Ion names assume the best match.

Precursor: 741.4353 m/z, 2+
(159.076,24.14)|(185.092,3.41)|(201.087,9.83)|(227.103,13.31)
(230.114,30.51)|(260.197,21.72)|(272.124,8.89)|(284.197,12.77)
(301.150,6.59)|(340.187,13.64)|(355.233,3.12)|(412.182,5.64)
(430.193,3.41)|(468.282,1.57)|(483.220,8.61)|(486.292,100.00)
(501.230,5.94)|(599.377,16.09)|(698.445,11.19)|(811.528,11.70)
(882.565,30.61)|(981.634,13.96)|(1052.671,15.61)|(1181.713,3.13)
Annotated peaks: y2 +LK (260.197), y4 +PE (486.292), y5 +L (599.377), y6 +V (698.445), y7 +L (811.528), y8 +A (882.565), y9 +V (981.634), y10 +A (1052.671), y11 +Q[+0.9840] (1181.713), b2 +TG (159.076), b3 +A (230.114), b4 +A (301.150), b5 +Q[+0.9840] (430.193), b6 +A (501.230), y4-H2O (468.282), b5-H2O (412.182), b6-H2O (483.220), internal AQ[+0.9840] (201.087), internal PE (227.103), internal AAQ[+0.9840] (272.124), internal VAL (284.197), internal LPE (340.187), internal AVAL (355.233)
Peptide call: TGAAQ[+0.9840]AVALVLPELK
Estimated confidence: almost certain
Modified residues: deamidation on Q5; Formula: C67H116N16O21; Precursor error: +4.0 ppm; Explained intensity: 99%; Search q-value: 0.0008

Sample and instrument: Protease used: trypsin. MS used: Q Exactive HF.